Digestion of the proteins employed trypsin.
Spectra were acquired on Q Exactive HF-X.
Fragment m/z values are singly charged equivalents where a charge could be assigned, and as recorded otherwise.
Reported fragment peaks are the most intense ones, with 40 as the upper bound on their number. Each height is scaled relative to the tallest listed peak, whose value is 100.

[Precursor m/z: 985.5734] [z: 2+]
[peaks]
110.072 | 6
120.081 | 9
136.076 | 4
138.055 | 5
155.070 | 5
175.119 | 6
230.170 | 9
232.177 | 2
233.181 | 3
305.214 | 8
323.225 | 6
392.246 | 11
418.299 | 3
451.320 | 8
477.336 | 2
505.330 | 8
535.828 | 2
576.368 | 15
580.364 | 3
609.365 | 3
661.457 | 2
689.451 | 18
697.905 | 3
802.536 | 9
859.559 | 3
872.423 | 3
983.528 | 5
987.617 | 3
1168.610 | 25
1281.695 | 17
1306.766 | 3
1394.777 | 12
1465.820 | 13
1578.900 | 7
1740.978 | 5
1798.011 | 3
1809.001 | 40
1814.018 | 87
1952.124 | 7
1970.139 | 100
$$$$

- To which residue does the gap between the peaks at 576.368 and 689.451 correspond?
  The gap comes to 113.083. The residue that fits is leucine or isoleucine (L/I), residue mass 113.084.

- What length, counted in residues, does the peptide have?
  Residues: 16.

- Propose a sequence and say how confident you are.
  [+304.2071]-SLALLGQTFALASAFR
P(correct): 0.99

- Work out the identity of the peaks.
  immonium F 120.08; y1 175.12; tag ion 305.21; b1 392.25; a2 477.34; b2 505.33; b3 576.37; a4 661.46; b4 689.45; b5 802.54; b6 859.56; y9 983.53; b7 987.62; y11 1168.61; y12 1281.70; b10 1306.77; y13 1394.78; y14 1465.82; y15 1578.90; p 1970.14